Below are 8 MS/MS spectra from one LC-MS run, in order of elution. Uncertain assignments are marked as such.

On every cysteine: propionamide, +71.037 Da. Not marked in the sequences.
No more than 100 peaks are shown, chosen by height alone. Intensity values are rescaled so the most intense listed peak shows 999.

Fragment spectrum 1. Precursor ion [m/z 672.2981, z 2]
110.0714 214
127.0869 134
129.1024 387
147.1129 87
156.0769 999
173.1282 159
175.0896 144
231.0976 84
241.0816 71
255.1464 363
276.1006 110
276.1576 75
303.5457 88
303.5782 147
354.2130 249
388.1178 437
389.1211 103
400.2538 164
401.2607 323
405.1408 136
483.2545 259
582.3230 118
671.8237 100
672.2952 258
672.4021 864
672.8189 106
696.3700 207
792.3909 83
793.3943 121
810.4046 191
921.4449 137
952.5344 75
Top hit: EEM[Oxidation]QNNVEVVH, probability 99%
Modified residues: oxidation on M3
Elemental formula: C54H86N16O22S
Share of listed intensity explained: 59%
Bonds covered: 7 of 10
From protein: Protein NDRG1 (NDRG1, Q3SYX0)
Residues: 199-209
Protein's organism: Bos taurus
Interpreted peaks: imm H at 110.0714 | y1 at 156.0769 | a2 at 231.0976 | b2-18 at 241.0816 | y2 at 255.1464 | int M[Oxidation]Q at 276.1006 | y3 at 354.2130 | b3-18 at 388.1178 | b3-18 isotope at 389.1211 | int EM[Oxidation]Q at 405.1408 | y4 at 483.2545 | y5 at 582.3230 | precursor(2+) at 672.2952 | y6 at 696.3700 | y7-18 at 792.3909 | y7-17 at 793.3943 | y7 at 810.4046 | y8-17 at 921.4449

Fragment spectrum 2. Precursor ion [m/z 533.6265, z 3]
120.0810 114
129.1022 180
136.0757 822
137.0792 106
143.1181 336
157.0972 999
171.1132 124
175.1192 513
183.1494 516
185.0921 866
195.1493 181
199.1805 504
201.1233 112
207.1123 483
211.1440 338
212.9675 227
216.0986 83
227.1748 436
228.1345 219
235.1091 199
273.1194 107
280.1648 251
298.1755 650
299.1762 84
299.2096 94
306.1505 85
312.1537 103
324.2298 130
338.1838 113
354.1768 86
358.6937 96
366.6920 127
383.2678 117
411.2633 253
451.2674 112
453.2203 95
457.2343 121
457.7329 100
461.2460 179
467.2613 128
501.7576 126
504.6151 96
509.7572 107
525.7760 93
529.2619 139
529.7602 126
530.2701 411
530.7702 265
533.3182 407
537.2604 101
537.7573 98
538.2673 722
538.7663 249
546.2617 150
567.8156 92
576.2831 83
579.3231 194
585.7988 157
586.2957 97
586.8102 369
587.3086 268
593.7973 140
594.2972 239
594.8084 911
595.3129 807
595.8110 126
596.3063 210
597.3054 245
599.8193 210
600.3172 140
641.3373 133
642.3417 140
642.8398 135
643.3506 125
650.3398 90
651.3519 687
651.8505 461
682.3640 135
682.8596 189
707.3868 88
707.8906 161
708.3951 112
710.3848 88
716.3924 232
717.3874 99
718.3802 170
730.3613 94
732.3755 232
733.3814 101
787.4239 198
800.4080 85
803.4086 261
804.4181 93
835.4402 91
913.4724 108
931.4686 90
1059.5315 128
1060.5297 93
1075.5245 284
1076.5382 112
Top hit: SPILLGSQAH[Oxidation]QIYR, probability 75%
Interpreted peaks: imm Y at 136.0757 | imm Y isotope at 137.0792 | int LG-28 at 143.1181 | a2 at 157.0972 | int LG at 171.1132 | y1 at 175.1192 | int PI-28 at 183.1494 | b2 at 185.0921 | int IL-28 at 199.1805 | int PI at 211.1440 | int SQ at 216.0986 | int IL at 227.1748 | int GSQ at 273.1194 | b3-18 at 280.1648 | b3 at 298.1755 | b3 isotope at 299.1762 | int PIL at 324.2298 | y2 at 338.1838 | y5(2+) at 366.6920 | a4 at 383.2678 | b4 at 411.2633 | y3 at 451.2674 | y13(3+) at 504.6151 | y8(2+) at 509.7572 | y9-18(2+) at 529.2619 | y9-18(2+) isotope at 529.7602 | y9(2+) at 538.2673 | y9(2+) isotope at 538.7663 | y4 at 579.3231 | y10-18(2+) at 585.7988 | y10-18(2+) isotope at 586.2957 | y10(2+) at 594.8084 | y10(2+) isotope at 595.3129 | y10(2+) 2nd isotope at 595.8110 | y11-18(2+) at 642.3417 | y11-18(2+) isotope at 642.8398 | y11(2+) at 651.3519 | y11(2+) isotope at 651.8505 | y12(2+) at 707.8906 | y12(2+) isotope at 708.3951 | y5 at 732.3755 | y5 isotope at 733.3814 | y6 at 803.4086 | y6 isotope at 804.4181 | y7 at 931.4686 | y9 at 1075.5245

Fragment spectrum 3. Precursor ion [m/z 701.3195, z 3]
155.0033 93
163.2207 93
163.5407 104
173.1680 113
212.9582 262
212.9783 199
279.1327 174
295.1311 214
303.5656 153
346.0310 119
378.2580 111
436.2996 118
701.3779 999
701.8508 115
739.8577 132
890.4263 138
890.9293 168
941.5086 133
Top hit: CM[Oxidation]TTVSWDGDKLECVQK isolated at M+1, probability 35%
Interpreted peaks: y12(2+) at 739.8577 | y15(2+) at 890.4263 | y15(2+) isotope at 890.9293

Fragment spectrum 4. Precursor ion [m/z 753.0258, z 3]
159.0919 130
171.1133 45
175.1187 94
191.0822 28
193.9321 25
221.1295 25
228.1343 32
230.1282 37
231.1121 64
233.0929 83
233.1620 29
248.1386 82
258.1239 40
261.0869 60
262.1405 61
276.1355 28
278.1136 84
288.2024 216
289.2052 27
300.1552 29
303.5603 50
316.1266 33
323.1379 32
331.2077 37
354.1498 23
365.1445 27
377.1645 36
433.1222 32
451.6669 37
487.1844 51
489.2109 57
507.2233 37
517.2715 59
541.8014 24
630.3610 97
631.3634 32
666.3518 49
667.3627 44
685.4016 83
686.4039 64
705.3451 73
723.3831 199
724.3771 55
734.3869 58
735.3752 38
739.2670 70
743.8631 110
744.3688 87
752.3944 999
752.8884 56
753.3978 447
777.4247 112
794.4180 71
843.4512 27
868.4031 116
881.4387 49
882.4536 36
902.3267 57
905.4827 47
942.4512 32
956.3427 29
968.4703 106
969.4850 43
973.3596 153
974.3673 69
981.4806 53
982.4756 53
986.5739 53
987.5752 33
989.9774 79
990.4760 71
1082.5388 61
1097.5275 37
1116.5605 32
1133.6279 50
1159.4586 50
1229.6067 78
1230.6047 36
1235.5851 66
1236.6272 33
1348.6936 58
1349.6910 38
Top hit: YNSFQMHLDSQQFLNDLR isolated at M+1, probability 99%
Modified residues: none
Elemental formula: C99H146N28O31S
Share of listed intensity explained: 18%
Bonds covered: 9 of 17
From protein: SEC24 homolog D, COPII coat complex component (SEC24D, A0AAA9TZY5)
Residues: 661-678
Protein's organism: Bos taurus
Interpreted peaks: y1 at 175.1187 | b2-17 at 261.0869 | b2 at 278.1136 | y2 at 288.2024 | y2 isotope at 289.2052 | b3 at 365.1445 | y4 at 517.2715 | y5 at 630.3610 | y5 isotope at 631.3634 | y6 at 777.4247 | y7 at 905.4827 | y16(2+) at 989.9774 | y16(2+) isotope at 990.4760 | y11 at 1348.6936 | y11 isotope at 1349.6910

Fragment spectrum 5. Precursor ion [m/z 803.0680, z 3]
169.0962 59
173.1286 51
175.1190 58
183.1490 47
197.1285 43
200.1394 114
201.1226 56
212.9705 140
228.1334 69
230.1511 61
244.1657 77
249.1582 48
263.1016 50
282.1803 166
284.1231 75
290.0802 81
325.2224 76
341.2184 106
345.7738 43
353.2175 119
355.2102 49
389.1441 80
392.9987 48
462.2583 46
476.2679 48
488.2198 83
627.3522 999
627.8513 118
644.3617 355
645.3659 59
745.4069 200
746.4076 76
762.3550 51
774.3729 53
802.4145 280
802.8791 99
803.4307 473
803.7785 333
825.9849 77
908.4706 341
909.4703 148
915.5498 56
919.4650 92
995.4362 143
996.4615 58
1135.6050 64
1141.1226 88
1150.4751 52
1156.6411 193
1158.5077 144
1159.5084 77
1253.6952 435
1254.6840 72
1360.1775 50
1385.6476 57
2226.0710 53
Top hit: TKFSEDCLYLNIYTPADLTK isolated at M+1, probability 90%
Modified residues: only the fixed ones
Elemental formula: C109H168N24O35S
Share of listed intensity explained: 27%
Bonds covered: 9 of 19
From protein: Carboxylic ester hydrolase (BREH1, F6RL89)
Residues: 111-130
Protein's organism: Bos taurus
Interpreted peaks: b2 at 230.1511 | int PAD at 284.1231 | int LNI at 341.2184 | y4 at 476.2679 | y6 at 644.3617 | y6 isotope at 645.3659 | y7 at 745.4069 | y7 isotope at 746.4076 | y8 at 908.4706 | y8 isotope at 909.4703 | b8 at 995.4362 | y10 at 1135.6050 | b9 at 1158.5077 | b9 isotope at 1159.5084 | b11 at 1385.6476

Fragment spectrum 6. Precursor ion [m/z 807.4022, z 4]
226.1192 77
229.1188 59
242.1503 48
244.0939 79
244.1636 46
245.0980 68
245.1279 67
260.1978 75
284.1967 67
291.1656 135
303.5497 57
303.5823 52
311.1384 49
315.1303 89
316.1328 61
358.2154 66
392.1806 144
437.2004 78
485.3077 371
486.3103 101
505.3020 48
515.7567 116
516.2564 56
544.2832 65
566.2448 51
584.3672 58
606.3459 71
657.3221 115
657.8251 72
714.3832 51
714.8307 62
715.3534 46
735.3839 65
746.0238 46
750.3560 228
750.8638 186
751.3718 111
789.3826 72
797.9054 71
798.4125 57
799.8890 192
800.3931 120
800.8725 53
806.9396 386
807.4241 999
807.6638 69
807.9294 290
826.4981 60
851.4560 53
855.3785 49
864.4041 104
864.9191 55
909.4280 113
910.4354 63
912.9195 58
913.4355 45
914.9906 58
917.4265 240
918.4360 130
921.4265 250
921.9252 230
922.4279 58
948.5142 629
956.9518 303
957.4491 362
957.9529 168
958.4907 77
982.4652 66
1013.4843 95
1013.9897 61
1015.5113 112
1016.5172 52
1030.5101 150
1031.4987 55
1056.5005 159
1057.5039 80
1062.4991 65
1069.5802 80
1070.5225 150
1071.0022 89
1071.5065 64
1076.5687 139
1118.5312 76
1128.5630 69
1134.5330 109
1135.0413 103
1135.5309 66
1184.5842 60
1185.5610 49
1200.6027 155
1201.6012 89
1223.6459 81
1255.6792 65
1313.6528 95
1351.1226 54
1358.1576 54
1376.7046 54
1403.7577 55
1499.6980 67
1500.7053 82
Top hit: LGIPM[Oxidation]SVLMGANIANEVADEKFCETTIGSK isolated at M+1, probability 95%
Modified residues: oxidation on M5
Elemental formula: C138H229N35O47S3
Share of listed intensity explained: 43%
Bonds covered: 20 of 29
From protein: Glycerol-3-phosphate dehydrogenase [NAD(+)], cytoplasmic (GPD1, Q5EA88)
Residues: 140-169
Protein's organism: Bos taurus
Interpreted peaks: b3 at 284.1967 | y3 at 291.1656 | int ANE at 315.1303 | y5 at 505.3020 | y6 at 606.3459 | y11(2+) at 657.3221 | y11(2+) isotope at 657.8251 | b7 at 714.3832 | y12(2+) at 714.8307 | y7 at 735.3839 | y13(2+) at 750.3560 | y13(2+) isotope at 750.8638 | y13(2+) 2nd isotope at 751.3718 | y14(2+) at 799.8890 | y14(2+) isotope at 800.3931 | y15(2+) at 864.4041 | y8 at 909.4280 | y8 isotope at 910.4354 | y16-17(2+) at 912.9195 | y16(2+) at 921.4265 | y16(2+) isotope at 921.9252 | y16(2+) 2nd isotope at 922.4279 | y17(2+) at 956.9518 | y17(2+) isotope at 957.4491 | y17(2+) 2nd isotope at 957.9529 | b9 at 958.4907 | y18(2+) at 1013.4843 | y18(2+) isotope at 1013.9897 | b10 at 1015.5113 | b10 isotope at 1016.5172 | y9 at 1056.5005 | y9 isotope at 1057.5039 | y19(2+) at 1070.5225 | y21(2+) at 1134.5330 | y21(2+) isotope at 1135.0413 | y10 at 1184.5842 | b12 at 1200.6027 | b12 isotope at 1201.6012 | y11 at 1313.6528 | y13 at 1499.6980 | y13 isotope at 1500.7053

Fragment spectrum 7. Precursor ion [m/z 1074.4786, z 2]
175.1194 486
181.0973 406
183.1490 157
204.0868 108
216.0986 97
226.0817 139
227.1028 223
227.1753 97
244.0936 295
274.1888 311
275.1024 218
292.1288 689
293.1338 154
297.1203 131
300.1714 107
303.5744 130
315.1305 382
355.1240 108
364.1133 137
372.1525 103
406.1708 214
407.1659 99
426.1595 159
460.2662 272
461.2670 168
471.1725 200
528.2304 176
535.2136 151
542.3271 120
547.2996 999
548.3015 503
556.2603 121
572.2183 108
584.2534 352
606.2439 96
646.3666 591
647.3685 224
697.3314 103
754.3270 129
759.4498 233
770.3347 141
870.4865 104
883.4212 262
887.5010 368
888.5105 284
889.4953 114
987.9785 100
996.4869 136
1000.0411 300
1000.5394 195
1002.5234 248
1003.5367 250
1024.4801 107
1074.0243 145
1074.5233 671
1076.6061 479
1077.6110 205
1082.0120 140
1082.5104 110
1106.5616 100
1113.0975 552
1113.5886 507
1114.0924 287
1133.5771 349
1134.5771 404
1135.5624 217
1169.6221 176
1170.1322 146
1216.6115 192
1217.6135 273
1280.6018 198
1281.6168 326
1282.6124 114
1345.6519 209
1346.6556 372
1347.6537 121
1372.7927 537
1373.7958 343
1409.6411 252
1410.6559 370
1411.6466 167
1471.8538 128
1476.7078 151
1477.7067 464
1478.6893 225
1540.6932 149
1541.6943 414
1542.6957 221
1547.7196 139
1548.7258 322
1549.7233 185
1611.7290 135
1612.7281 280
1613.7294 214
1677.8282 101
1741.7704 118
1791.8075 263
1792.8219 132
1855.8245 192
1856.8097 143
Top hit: YQNEAMEM[Oxidation]MDQIVSWVR isolated at M+2, probability 98%
Modified residues: oxidation on M8
Elemental formula: C91H140N24O30S3
Share of listed intensity explained: 46%
Bonds covered: 15 of 16
From protein: N-acylglucosamine 2-epimerase (RENBP, Q2KIS1)
Residues: 143-159
Protein's organism: Bos taurus
Interpreted peaks: y1 at 175.1194 | y2 at 274.1888 | b2-17 at 275.1024 | b2 at 292.1288 | b2 isotope at 293.1338 | int NEA-18 at 297.1203 | int NEA at 315.1305 | int QNE at 372.1525 | b3 at 406.1708 | y3 at 460.2662 | y3 isotope at 461.2670 | b4 at 535.2136 | y4 at 547.2996 | y4 isotope at 548.3015 | b5 at 606.2439 | y5 at 646.3666 | y5 isotope at 647.3685 | y6 at 759.4498 | y7-17 at 870.4865 | y7 at 887.5010 | y7 isotope at 888.5105 | y8 at 1002.5234 | y9 at 1133.5771 | y9 isotope at 1134.5771 | y10-64 at 1216.6115 | y10-64 isotope at 1217.6135 | y10 at 1280.6018 | y11-64 at 1345.6519 | y11-64 isotope at 1346.6556 | y11-64 2nd isotope at 1347.6537 | y11 at 1409.6411 | y11 isotope at 1410.6559 | y12 at 1540.6932 | y12 isotope at 1541.6943 | y12 2nd isotope at 1542.6957 | y13 at 1611.7290 | y13 isotope at 1612.7281 | y13 2nd isotope at 1613.7294

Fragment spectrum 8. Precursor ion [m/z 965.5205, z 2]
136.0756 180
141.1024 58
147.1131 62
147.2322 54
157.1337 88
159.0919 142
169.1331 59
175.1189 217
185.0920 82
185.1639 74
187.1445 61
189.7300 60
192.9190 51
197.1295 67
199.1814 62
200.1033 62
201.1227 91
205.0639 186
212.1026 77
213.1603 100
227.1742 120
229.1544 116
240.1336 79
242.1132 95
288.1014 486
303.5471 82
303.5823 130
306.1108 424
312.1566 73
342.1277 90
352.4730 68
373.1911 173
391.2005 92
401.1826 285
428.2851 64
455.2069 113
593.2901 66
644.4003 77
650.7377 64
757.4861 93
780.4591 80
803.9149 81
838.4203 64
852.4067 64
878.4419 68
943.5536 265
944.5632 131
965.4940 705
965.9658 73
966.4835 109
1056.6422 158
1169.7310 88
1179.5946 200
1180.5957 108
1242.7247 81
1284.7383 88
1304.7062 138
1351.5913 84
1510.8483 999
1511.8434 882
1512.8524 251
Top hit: GM[Oxidation]TIPEDILGEIAVSIVR isolated at M+1, probability 99%
Modified residues: oxidation on M2
Elemental formula: C84H145N21O28S
Share of listed intensity explained: 56%
Bonds covered: 10 of 17
From protein: mitogen-activated protein kinase kinase (MAP2K3, A4IFH7)
Residues: 158-175
Protein's organism: Bos taurus
Interpreted peaks: y1 at 175.1189 | int IV-28 at 185.1639 | int IL-28 at 199.1814 | int SI at 201.1227 | b2 at 205.0639 | int IV at 213.1603 | int IL at 227.1742 | b3-64 at 242.1132 | b3-18 at 288.1014 | b3 at 306.1108 | int PED at 342.1277 | b4-18 at 401.1826 | y6 at 644.4003 | y7 at 757.4861 | y9 at 943.5536 | y9 isotope at 944.5632 | y10 at 1056.6422 | y11 at 1169.7310 | y12 at 1284.7383 | y14 at 1510.8483 | y14 isotope at 1511.8434 | y14 2nd isotope at 1512.8524

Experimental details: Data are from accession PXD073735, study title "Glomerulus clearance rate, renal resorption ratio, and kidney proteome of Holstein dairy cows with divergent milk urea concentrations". Sampled organism(s): Bos taurus. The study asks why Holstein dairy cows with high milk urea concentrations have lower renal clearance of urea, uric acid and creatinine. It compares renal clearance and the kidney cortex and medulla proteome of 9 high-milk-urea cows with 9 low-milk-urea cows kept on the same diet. Experimental condition: strain: German Holstein; material: kidney cortex and medulla; medium: total mixed ration, 15% crude protein. The proteins had been digested by trypsin. Instrument of acquisition: Q Exactive HF.